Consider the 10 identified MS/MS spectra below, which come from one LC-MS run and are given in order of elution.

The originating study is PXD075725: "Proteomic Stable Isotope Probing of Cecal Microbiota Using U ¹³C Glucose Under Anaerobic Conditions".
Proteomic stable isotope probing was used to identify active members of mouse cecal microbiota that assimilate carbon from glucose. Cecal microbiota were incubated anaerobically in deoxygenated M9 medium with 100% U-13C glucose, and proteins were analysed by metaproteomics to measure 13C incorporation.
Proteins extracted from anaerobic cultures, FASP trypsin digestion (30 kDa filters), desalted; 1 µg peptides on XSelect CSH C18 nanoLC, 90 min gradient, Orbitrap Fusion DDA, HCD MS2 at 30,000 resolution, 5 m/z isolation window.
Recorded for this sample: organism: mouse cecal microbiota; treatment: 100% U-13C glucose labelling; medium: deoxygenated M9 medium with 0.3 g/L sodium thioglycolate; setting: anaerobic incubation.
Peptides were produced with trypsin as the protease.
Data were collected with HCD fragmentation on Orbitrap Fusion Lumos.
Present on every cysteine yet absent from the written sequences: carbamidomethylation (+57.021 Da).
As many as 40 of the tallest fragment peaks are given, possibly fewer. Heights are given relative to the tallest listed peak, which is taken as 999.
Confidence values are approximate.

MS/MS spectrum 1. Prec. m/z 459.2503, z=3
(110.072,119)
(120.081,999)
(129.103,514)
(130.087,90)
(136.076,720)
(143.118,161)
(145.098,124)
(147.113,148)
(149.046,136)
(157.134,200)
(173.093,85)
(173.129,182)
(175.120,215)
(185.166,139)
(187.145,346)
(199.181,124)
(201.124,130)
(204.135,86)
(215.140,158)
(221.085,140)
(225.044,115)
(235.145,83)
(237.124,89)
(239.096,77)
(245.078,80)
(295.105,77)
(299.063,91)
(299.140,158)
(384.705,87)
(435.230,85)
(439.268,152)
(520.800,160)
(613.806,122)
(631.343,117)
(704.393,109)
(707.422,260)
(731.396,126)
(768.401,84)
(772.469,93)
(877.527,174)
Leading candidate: ATYYGIGYALKR (0.90)
Ions assigned: immonium Y = 136.08 | a2 = 145.10 | b2 = 173.09 | y1 = 175.12 | y8++ = 439.27 | y9++ = 520.80 | y6 = 707.42 | y8 = 877.53

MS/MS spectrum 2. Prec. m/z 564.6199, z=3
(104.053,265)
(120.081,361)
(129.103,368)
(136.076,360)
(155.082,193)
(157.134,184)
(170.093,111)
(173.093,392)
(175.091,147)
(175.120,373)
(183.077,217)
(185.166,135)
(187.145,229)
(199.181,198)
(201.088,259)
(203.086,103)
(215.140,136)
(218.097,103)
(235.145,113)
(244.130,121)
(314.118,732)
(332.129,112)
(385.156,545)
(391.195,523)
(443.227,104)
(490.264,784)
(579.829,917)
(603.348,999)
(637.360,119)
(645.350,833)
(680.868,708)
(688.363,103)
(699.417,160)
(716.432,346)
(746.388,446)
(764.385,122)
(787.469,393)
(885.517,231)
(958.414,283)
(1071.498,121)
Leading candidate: EAMAMGADKAILVTDR (0.99)
Ions assigned: immonium M = 104.05 | a2 = 173.09 | internal AM-CO = 175.09 | y1 = 175.12 | b2-H2O = 183.08 | b2 = 201.09 | internal AM = 203.09 | internal DK = 244.13 | b3-H2O = 314.12 | b3 = 332.13 | b4-H2O = 385.16 | y3 = 391.20 | y4 = 490.26 | y11++ = 579.83 | y5 = 603.35 | y12++ = 645.35 | y13++ = 680.87 | y6 = 716.43 | y14++ = 746.39 | y7 = 787.47 | b10-H2O = 958.41 | b11-H2O = 1071.50

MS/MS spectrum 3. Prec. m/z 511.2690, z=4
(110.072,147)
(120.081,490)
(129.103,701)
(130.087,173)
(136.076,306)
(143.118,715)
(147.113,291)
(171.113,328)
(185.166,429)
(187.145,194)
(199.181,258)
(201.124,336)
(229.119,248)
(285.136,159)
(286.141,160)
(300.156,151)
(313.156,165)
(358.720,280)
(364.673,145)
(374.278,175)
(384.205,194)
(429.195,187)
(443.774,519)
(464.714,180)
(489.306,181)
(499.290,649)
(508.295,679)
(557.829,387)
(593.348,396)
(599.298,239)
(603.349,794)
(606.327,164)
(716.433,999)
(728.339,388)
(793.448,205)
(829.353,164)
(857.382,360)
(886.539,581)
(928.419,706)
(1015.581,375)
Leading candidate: VFHSQEEAVEGILNDKVK (0.99)
Ions assigned: immonium H = 110.07 | immonium F = 120.08 | y1-H2O = 129.10 | y1-NH3 = 130.09 | internal AV-CO = 143.12 | y1 = 147.11 | internal AV = 171.11 | internal VE-CO = 201.12 | internal VE = 229.12 | internal FH = 285.14 | internal VEG = 286.14 | internal EAV = 300.16 | y6++ = 358.72 | b6++ = 364.67 | y3 = 374.28 | b3 = 384.21 | b7++ = 429.20 | y8++ = 443.77 | b8++ = 464.71 | y4 = 489.31 | y9-H2O++ = 499.29 | y9++ = 508.30 | y10++ = 557.83 | y11++ = 593.35 | b5 = 599.30 | y5 = 603.35 | y6 = 716.43 | b6 = 728.34 | b7 = 857.38 | y8 = 886.54 | b8 = 928.42 | y9 = 1015.58

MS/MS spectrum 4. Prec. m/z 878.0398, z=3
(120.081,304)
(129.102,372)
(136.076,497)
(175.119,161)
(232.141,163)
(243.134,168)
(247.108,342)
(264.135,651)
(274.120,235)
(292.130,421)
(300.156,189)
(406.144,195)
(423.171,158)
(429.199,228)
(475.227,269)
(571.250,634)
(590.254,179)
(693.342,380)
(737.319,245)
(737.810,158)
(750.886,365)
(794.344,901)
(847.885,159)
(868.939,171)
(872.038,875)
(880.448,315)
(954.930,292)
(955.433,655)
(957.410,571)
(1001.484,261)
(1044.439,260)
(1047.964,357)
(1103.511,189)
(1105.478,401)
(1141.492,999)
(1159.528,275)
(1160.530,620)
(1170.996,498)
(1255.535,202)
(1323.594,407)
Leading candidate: QYMDGESQYKFNPSYGFDNEGR (0.99)
Ions assigned: immonium F = 120.08 | immonium Y = 136.08 | y1 = 175.12 | y2 = 232.14 | a2 = 264.14 | b2-H2O = 274.12 | b2 = 292.13 | b3-NH3 = 406.14 | b3 = 423.17 | y4 = 475.23 | y10++ = 571.25 | y5 = 590.25 | y6 = 737.32 | y7 = 794.34 | precursor-H2O+++ = 872.04 | y16++ = 954.93 | y16++ isotope = 955.43 | y8 = 957.41 | y9 = 1044.44 | y18++ = 1047.96 | y19++ = 1105.48 | y10 = 1141.49 | y20++ = 1171.00 | y11 = 1255.54

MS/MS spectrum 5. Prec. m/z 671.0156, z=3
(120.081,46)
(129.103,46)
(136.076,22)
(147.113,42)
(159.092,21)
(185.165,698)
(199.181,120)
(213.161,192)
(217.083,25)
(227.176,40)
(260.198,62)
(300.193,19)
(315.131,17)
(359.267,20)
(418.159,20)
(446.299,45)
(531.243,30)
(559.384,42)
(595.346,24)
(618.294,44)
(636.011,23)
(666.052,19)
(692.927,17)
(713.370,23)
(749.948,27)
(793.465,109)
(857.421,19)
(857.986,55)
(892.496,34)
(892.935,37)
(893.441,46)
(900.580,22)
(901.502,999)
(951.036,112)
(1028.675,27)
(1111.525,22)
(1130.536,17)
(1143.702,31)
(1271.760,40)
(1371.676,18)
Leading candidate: LIAGADVFIENLHPGAMDK (0.90)
Ions assigned: immonium F = 120.08 | y1-H2O = 129.10 | y1 = 147.11 | a2 = 199.18 | b2 = 227.18 | y6 = 618.29 | y16++ = 857.42 | y17++ = 892.94 | y17++ isotope = 893.44 | y10 = 1111.53 | y12 = 1371.68

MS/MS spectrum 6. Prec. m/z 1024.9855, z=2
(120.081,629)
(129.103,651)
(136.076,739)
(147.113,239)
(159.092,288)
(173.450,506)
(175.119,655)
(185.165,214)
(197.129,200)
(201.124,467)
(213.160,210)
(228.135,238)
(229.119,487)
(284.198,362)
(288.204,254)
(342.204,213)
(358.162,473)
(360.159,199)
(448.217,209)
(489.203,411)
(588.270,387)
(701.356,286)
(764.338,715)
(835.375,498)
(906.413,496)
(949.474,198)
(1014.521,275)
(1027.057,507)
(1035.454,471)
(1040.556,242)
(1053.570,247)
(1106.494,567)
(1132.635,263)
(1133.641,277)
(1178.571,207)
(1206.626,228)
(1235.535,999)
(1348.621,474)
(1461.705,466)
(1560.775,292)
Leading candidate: VEEMVLIEAEAAGMQSEGR (0.99)
Ions assigned: y1 = 175.12 | internal VL-CO = 185.17 | a2 = 201.12 | internal VL = 213.16 | b2 = 229.12 | b3 = 358.16 | internal EMV = 360.16 | y4 = 448.22 | b4 = 489.20 | b5 = 588.27 | b6 = 701.36 | y7 = 764.34 | y8 = 835.38 | y9 = 906.41 | b9 = 1014.52 | y10 = 1035.45 | y11 = 1106.49 | y12 = 1235.54 | y13 = 1348.62 | y14 = 1461.71 | y15 = 1560.78

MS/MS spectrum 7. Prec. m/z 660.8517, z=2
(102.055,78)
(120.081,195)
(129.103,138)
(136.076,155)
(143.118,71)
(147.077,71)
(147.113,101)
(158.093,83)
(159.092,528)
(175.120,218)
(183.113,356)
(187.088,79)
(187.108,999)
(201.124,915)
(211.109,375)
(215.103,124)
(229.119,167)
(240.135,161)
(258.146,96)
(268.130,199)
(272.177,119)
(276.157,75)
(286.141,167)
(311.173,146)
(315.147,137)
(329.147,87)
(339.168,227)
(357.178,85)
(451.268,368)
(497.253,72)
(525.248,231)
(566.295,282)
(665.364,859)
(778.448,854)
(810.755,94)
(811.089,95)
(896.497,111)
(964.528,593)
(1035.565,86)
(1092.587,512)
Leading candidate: EVGAWIVDYIR (0.99)
Ions assigned: a1 = 102.06 | immonium Y = 136.08 | y1-NH3 = 158.09 | immonium W = 159.09 | y1 = 175.12 | internal VD-CO = 187.11 | a2 = 201.12 | b2-H2O = 211.11 | internal VD = 215.10 | b2 = 229.12 | a3 = 258.15 | b3-H2O = 268.13 | b3 = 286.14 | internal GAW = 315.15 | b4-H2O = 339.17 | b4 = 357.18 | y3 = 451.27 | b5-H2O = 525.25 | y4 = 566.30 | y5 = 665.36 | y6 = 778.45 | y7 = 964.53 | y8 = 1035.57 | y9 = 1092.59

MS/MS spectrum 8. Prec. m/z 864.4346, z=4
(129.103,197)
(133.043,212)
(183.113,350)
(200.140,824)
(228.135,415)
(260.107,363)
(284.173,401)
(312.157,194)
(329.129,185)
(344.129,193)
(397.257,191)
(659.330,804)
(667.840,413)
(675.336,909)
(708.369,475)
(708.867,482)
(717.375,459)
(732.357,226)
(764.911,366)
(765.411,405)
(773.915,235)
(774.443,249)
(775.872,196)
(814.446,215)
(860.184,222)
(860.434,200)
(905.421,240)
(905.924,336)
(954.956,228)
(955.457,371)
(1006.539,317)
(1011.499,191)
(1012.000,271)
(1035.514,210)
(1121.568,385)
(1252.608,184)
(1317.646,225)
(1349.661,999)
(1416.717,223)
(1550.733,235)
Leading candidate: QVTESVLAHSPNAVIVCVSNPMDTMTYLIHK (0.90)
Ions assigned: y1-H2O = 129.10 | immonium C(cam) = 133.04 | a2 = 200.14 | b2 = 228.14 | internal VC = 260.11 | y2 = 284.17 | b3-NH3 = 312.16 | internal PMD = 344.13 | y3 = 397.26 | b13-NH3++ = 659.33 | b13++ = 667.84 | y11++ = 675.34 | b14-H2O++ = 708.37 | b14-NH3++ = 708.87 | b14++ = 717.38 | y12++ = 732.36 | b15-H2O++ = 764.91 | b15-H2O++ isotope = 765.41 | b15++ = 773.92 | y13++ = 775.87 | b16-H2O++ = 814.45 | precursor-NH3++++ = 860.18 | precursor-NH3++++ isotope = 860.43 | y15++ = 905.42 | y15++ isotope = 905.92 | y16++ = 954.96 | y16++ isotope = 955.46 | y8 = 1006.54 | y17++ = 1011.50 | y17++ isotope = 1012.00 | b10-NH3 = 1035.51 | y9 = 1121.57 | y10 = 1252.61 | b13-NH3 = 1317.65 | y11 = 1349.66 | b14-NH3 = 1416.72 | y13 = 1550.73

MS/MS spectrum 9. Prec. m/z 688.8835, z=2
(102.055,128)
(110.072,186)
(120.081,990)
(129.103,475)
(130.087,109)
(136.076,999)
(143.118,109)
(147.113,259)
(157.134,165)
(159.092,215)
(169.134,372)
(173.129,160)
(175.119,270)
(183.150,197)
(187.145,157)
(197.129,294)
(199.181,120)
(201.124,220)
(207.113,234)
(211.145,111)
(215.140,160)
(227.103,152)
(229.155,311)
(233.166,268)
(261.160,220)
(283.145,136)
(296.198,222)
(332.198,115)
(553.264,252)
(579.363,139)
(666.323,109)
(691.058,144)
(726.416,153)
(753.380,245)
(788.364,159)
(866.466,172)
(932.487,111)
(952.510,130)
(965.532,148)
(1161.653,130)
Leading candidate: LFALDMGALVAGAK (0.90)
Ions assigned: immonium F = 120.08 | y1-H2O = 129.10 | y1-NH3 = 130.09 | y1 = 147.11 | y2-NH3 = 201.12 | a2 = 233.17 | b2 = 261.16 | b3 = 332.20 | b9 = 932.49

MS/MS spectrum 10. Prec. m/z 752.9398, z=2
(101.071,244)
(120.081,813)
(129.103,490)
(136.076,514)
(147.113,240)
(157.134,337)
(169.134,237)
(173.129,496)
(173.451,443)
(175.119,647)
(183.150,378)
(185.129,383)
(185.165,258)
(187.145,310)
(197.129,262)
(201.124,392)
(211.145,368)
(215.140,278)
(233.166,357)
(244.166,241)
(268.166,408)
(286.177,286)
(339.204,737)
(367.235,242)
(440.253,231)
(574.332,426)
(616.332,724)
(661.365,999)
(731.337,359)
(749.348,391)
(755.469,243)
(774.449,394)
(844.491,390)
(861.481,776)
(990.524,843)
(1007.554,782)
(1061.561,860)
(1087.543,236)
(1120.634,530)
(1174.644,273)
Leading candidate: LATVLYNLLESIR (0.99)
Ions assigned: immonium Y = 136.08 | a2 = 157.13 | y1 = 175.12 | b2 = 185.13 | b3-H2O = 268.17 | b3 = 286.18 | b4-H2O = 367.24 | y7 = 844.49 | y8-NH3 = 990.52 | y8 = 1007.55 | y9 = 1120.63